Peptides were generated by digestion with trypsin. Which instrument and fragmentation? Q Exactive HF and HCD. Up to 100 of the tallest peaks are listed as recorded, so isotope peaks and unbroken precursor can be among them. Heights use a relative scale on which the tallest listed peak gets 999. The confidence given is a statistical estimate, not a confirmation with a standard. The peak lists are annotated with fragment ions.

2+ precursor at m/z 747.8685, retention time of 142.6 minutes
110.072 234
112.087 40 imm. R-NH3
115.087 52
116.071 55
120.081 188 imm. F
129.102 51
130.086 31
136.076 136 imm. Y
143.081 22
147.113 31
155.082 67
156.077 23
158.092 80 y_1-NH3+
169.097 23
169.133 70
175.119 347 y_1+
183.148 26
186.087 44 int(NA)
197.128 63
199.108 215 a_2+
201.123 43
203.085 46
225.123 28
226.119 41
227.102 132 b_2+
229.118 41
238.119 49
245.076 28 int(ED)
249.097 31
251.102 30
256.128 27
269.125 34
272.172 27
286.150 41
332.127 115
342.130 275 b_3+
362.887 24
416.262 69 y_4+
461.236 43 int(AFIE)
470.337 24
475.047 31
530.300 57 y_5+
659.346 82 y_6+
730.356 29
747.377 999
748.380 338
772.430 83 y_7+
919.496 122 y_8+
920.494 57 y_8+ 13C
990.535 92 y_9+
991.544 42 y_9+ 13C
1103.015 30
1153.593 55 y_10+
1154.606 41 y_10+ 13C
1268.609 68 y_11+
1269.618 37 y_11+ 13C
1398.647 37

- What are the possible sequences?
  PEDYAFIENALGR
Estimated probability: 0.99
Also possible: -

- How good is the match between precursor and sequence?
  Computed m/z 747.8648, giving +4.9 ppm error.

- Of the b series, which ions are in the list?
  b2 and b3.